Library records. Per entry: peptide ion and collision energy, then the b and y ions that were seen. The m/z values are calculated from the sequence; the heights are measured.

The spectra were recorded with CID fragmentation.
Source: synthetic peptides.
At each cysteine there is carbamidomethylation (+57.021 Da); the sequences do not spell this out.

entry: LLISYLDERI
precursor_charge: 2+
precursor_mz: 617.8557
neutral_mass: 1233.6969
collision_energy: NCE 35
masses: [227.175, 288.203, 323.182, 340.259, 404.714, 417.246, 427.292, 448.230, 504.772, 532.273, 552.308, 561.314, 590.355, 645.357, 703.439, 808.420, 818.466, 895.452, 947.508, 1008.536, 1103.609, 1121.620]
heights: [0.321, 0.057, 0.001, 0.148, 0.016, 0.197, 0.114, 0.003, 0.322, 0.443, 0.974, 0.040, 0.239, 0.593, 0.193, 0.432, 0.115, 1.000, 0.041, 0.845, 0.063, 0.027]
ann: ["b2", "y2", "y5 2+", "b3", "y6 2+", "y3", "b4", "y7 2+", "y8 2+", "y4", "b9 2+", "y9 2+", "b5", "y5", "b6", "y6", "b7", "y7", "b8", "y8", "b9", "y9"]

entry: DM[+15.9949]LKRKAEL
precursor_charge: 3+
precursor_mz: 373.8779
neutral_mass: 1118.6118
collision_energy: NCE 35
masses: [132.102, 230.642, 252.628, 261.145, 263.070, 308.692, 372.740, 376.154, 394.726, 429.282, 430.245, 460.277, 494.766, 502.800, 504.249, 616.378, 660.350, 744.473, 788.445, 859.482]
heights: [0.084, 0.002, 0.005, 0.004, 0.056, 0.101, 0.001, 0.002, 0.025, 0.370, 0.190, 0.019, 0.450, 0.040, 1.000, 0.004, 0.003, 0.003, 0.001, 0.001]
ann: ["y1", "y4 2+", "b4 2+", "y2", "b2", "y5 2+", "y6 2+", "b3", "b6 2+", "y7 2+", "b7 2+", "y4", "b8 2+", "y8 2+", "b4", "y5", "b5", "y6", "b6", "b7"]

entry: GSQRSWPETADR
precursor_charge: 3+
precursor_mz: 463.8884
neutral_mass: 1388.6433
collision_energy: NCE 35
masses: [145.061, 175.119, 181.095, 215.114, 231.619, 258.630, 273.119, 290.146, 296.140, 344.667, 351.670, 361.183, 400.196, 429.220, 437.706, 462.231, 464.717, 481.222, 515.241, 516.253, 550.760, 559.273, 591.273, 608.273, 623.302, 688.326, 702.332, 799.385, 874.405, 928.427, 961.437]
heights: [0.008, 0.050, 0.002, 0.006, 0.012, 0.006, 0.010, 0.020, 0.002, 1.000, 0.405, 0.065, 0.123, 0.065, 0.024, 0.003, 0.001, 0.007, 0.040, 0.054, 0.021, 0.038, 0.103, 0.011, 0.097, 0.367, 0.509, 0.007, 0.003, 0.005, 0.001]
ann: ["b2", "y1", "y3 2+", "b4 2+", "y4 2+", "b5 2+", "b3", "y2", "y5 2+", "y6 2+", "b6 2+", "y3", "b7 2+", "b4", "y7 2+", "y4", "b8 2+", "y8 2+", "b9 2+", "b5", "b10 2+", "y9 2+", "y5", "b11 2+", "y10 2+", "y6", "b6", "b7", "y7", "b8", "y8"]

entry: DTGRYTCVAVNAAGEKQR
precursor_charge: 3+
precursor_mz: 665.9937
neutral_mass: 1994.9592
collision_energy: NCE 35
masses: [216.140, 217.082, 274.103, 297.138, 303.178, 309.172, 344.690, 380.209, 427.677, 430.204, 431.272, 437.230, 477.211, 486.765, 512.729, 522.283, 560.315, 562.264, 571.817, 593.268, 617.337, 619.285, 654.804, 688.374, 690.322, 694.315, 702.357, 718.833, 759.411, 783.888, 847.402, 854.346, 861.939, 873.454, 890.450, 911.431, 953.415, 972.522, 1024.452, 1043.559, 1123.520, 1142.628, 1237.563, 1302.658, 1308.600, 1379.637, 1403.706, 1436.659, 1565.701, 1566.769, 1693.796]
heights: [0.009, 0.017, 0.003, 0.004, 0.089, 0.068, 0.138, 0.132, 0.107, 0.043, 0.273, 0.270, 0.219, 0.196, 0.550, 0.094, 0.134, 0.132, 0.015, 0.054, 0.750, 0.143, 0.576, 0.783, 0.090, 0.060, 0.025, 0.024, 0.461, 0.082, 0.026, 0.172, 0.010, 1.000, 0.031, 0.128, 0.239, 0.222, 0.553, 0.106, 0.221, 0.014, 0.042, 0.002, 0.036, 0.022, 0.001, 0.002, 0.010, 0.007, 0.001]
ann: ["y3 2+", "b2", "b3", "b5 2+", "y2", "y5 2+", "y6 2+", "y7 2+", "b7 2+", "b4", "y3", "y8 2+", "b8 2+", "y9 2+", "b9 2+", "y10 2+", "y4", "b10 2+", "y11 2+", "b5", "y5", "b11 2+", "b12 2+", "y6", "b13 2+", "b6", "y13 2+", "b14 2+", "y7", "y14 2+", "b16 2+", "b7", "y15 2+", "y8", "y16 2+", "b17 2+", "b8", "y9", "b9", "y10", "b10", "y11", "b11", "y12", "b12", "b13", "y13", "b14", "b15", "y14", "b16"]

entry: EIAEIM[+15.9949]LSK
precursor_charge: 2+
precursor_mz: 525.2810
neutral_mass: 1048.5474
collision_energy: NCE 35
masses: [147.113, 234.145, 243.134, 304.178, 314.171, 347.229, 368.699, 404.218, 443.214, 460.760, 494.264, 556.298, 607.348, 703.333, 736.391, 807.428, 816.417, 903.449, 920.512]
heights: [0.001, 0.111, 0.072, 0.002, 0.050, 0.130, 0.020, 0.407, 0.033, 0.020, 0.541, 0.018, 1.000, 0.009, 0.218, 0.367, 0.018, 0.027, 0.019]
ann: ["y1", "y2", "b2", "y5 2+", "b3", "y3", "y6 2+", "y7 2+", "b4", "y8 2+", "y4", "b5", "y5", "b6", "y6", "y7", "b7", "b8", "y8"]

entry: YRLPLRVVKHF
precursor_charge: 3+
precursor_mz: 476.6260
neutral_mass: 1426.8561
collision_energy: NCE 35
masses: [152.076, 166.086, 216.124, 217.132, 265.658, 303.145, 315.192, 320.172, 322.200, 393.243, 400.250, 431.240, 433.256, 449.785, 498.311, 499.319, 530.309, 554.853, 563.366, 629.377, 631.896, 643.393, 785.478, 799.494, 898.562, 995.615, 997.631, 1108.699, 1125.725]
heights: [0.001, 0.057, 0.001, 0.001, 0.003, 0.135, 0.001, 0.012, 0.002, 0.021, 0.031, 0.009, 0.008, 0.006, 0.005, 0.021, 0.003, 0.026, 1.000, 0.005, 0.116, 0.001, 0.005, 0.001, 0.001, 0.001, 0.001, 0.001, 0.001]
ann: ["y2 2+", "y1", "y3 2+", "b3 2+", "y4 2+", "y2", "y5 2+", "b2", "b5 2+", "y6 2+", "b6 2+", "y3", "b3", "y7 2+", "y8 2+", "b8 2+", "y4", "y9 2+", "b9 2+", "y5", "b10 2+", "b5", "y6", "b6", "y7", "y8", "b8", "y9", "b9"]

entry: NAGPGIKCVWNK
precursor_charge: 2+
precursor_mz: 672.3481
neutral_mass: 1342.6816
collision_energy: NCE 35
masses: [243.109, 261.156, 340.162, 397.183, 447.235, 449.234, 474.260, 510.267, 542.274, 546.303, 551.297, 579.808, 599.295, 615.327, 638.362, 706.334, 798.393, 834.429, 897.461, 947.513, 1004.535, 1083.540, 1101.587, 1158.609, 1197.583]
heights: [0.036, 0.079, 0.006, 0.012, 0.142, 0.019, 0.010, 0.079, 0.084, 0.043, 0.468, 1.000, 0.098, 0.254, 0.028, 0.164, 0.009, 0.208, 0.164, 0.036, 0.030, 0.199, 0.206, 0.068, 0.105]
ann: ["b3", "y2", "b4", "b5", "y3", "b9 2+", "y7 2+", "b6", "b10 2+", "y4", "y9 2+", "y10 2+", "b11 2+", "y11 2+", "b7", "y5", "b8", "y6", "b9", "y7", "y8", "b10", "y9", "y10", "b11"]

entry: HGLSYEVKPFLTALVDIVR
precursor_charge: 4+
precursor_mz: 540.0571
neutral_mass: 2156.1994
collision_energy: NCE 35
masses: [175.119, 195.088, 251.653, 274.187, 301.187, 308.172, 344.158, 357.729, 387.271, 393.248, 393.693, 395.204, 424.564, 443.771, 457.950, 458.247, 481.926, 490.973, 500.314, 502.298, 506.267, 533.987, 552.643, 558.267, 573.848, 579.801, 588.342, 590.986, 601.367, 622.374, 628.680, 636.343, 655.047, 686.867, 687.310, 714.451, 722.385, 735.956, 778.927, 785.488, 786.378, 800.477, 828.461, 885.975, 886.536, 914.473, 942.517, 999.620]
heights: [0.017, 0.004, 0.002, 0.060, 0.106, 0.004, 0.005, 0.105, 0.108, 0.035, 0.035, 0.007, 0.003, 0.036, 0.045, 0.045, 0.219, 0.004, 0.011, 0.708, 0.005, 0.006, 0.303, 0.011, 0.002, 0.007, 0.003, 0.020, 0.509, 0.003, 0.106, 0.083, 0.003, 0.142, 0.142, 0.146, 1.000, 0.002, 0.658, 0.029, 0.103, 0.001, 0.009, 0.026, 0.059, 0.002, 0.009, 0.002]
ann: ["y1", "b2", "y4 2+", "y2", "y5 2+", "b3", "b6 2+", "y6 2+", "y3", "y7 2+", "b7 2+", "b4", "b11 3+", "y8 2+", "y12 3+", "b12 3+", "b13 3+", "y13 3+", "y9 2+", "y4", "b9 2+", "y14 3+", "b15 3+", "b5", "y10 2+", "b10 2+", "y15 3+", "b16 3+", "y5", "y11 2+", "b17 3+", "b11 2+", "y17 3+", "b12 2+", "b6", "y6", "b13 2+", "y13 2+", "b14 2+", "y7", "b7", "y14 2+", "b15 2+", "b16 2+", "y8", "b8", "b17 2+", "y9"]

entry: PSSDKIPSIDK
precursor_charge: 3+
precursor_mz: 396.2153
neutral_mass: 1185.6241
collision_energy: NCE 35
masses: [147.113, 185.092, 188.116, 231.632, 258.127, 262.140, 272.124, 280.158, 314.669, 336.700, 363.195, 375.224, 387.151, 406.711, 458.261, 462.256, 463.253, 501.777, 515.246, 520.767, 545.293, 559.309, 628.330, 672.393, 800.488, 812.415]
heights: [0.049, 0.047, 0.001, 0.001, 0.018, 0.020, 0.005, 0.987, 0.505, 0.243, 0.024, 0.040, 0.123, 0.008, 0.007, 0.074, 0.034, 0.201, 0.320, 0.222, 0.354, 1.000, 0.212, 0.032, 0.002, 0.001]
ann: ["y1", "b2", "y3 2+", "y4 2+", "b5 2+", "y2", "b3", "y5 2+", "b6 2+", "y6 2+", "b7 2+", "y3", "b4", "b8 2+", "y8 2+", "y4", "b9 2+", "y9 2+", "b5", "b10 2+", "y10 2+", "y5", "b6", "y6", "y7", "b8"]

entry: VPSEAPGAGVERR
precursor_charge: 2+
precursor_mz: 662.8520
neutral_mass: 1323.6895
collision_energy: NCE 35
masses: [197.128, 284.160, 331.220, 344.198, 372.709, 413.203, 421.236, 456.754, 460.263, 484.240, 521.275, 559.331, 564.791, 575.796, 581.293, 613.318, 616.353, 687.390, 709.352, 744.411, 766.373, 841.464, 865.441, 912.501, 994.484, 1041.544, 1128.576, 1150.585, 1225.628]
heights: [0.014, 0.017, 0.321, 0.016, 0.031, 0.203, 0.222, 1.000, 0.024, 0.161, 0.170, 0.014, 0.627, 0.032, 0.026, 0.580, 0.071, 0.030, 0.038, 0.034, 0.021, 0.326, 0.033, 0.133, 0.381, 0.020, 0.039, 0.220, 0.005]
ann: ["b2", "b3", "y2", "y6 2+", "y7 2+", "b4", "y8 2+", "y9 2+", "y3", "b5", "y10 2+", "y4", "y11 2+", "b12 2+", "b6", "y12 2+", "y5", "y6", "b8", "y7", "b9", "y8", "b10", "y9", "b11", "y10", "y11", "b12", "y12"]